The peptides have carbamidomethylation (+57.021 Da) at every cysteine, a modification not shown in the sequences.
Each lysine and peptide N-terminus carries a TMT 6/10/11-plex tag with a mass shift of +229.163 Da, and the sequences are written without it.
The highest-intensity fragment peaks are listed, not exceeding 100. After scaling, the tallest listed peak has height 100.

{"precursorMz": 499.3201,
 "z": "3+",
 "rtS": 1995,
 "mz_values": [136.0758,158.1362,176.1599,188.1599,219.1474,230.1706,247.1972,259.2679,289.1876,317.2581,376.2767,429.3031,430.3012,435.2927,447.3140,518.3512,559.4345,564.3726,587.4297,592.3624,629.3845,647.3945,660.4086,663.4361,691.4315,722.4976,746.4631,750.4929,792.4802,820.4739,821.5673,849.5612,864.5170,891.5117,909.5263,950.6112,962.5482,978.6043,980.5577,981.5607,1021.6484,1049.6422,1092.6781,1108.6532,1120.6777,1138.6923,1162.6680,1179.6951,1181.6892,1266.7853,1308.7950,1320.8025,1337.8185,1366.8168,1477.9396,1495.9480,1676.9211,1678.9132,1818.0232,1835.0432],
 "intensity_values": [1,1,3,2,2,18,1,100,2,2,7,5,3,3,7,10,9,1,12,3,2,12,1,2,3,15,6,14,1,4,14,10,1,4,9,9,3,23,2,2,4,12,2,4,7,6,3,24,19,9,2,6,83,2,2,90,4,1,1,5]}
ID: KYVEAAK (confidence 0.99)
Molecular formula: C61[13C]12H121N12[15N]3O17
Calculated mass: 1494.9378 Da
Mass error: +0.4 ppm
Cleavages seen: 6 of 6
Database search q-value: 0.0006
Organism: Bacillus subtilis
Measured neutral mass: 1494.938 Da
Marked peaks:
376.2767 → y1
447.3140 → y2
518.3512 → y3
647.3945 → y4
746.4631 → y5
909.5263 → y6
587.4297 → b1
750.4929 → b2
849.5612 → b3
978.6043 → b4
1049.6422 → b5
1120.6777 → b6
429.3031 → y2-H2O
629.3845 → y4-H2O
891.5117 → y6-H2O
559.4345 → a1
722.4976 → a2
821.5673 → a3
950.6112 → a4
1021.6484 → a5
1092.6781 → a6
1495.9480 → parent
136.0758 → Imm-Y
230.1706 → intact tag

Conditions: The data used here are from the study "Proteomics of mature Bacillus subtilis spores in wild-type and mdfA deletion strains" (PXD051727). organism=Bacillus subtilis PY79. Sample conditions: strain: PY79; material: mature spores; extract: high pH reversed-phase peptide fraction; fraction: 5. The protein sample was treated with trypsin for digestion. The mass spectrometer used for acquisition was Orbitrap Fusion.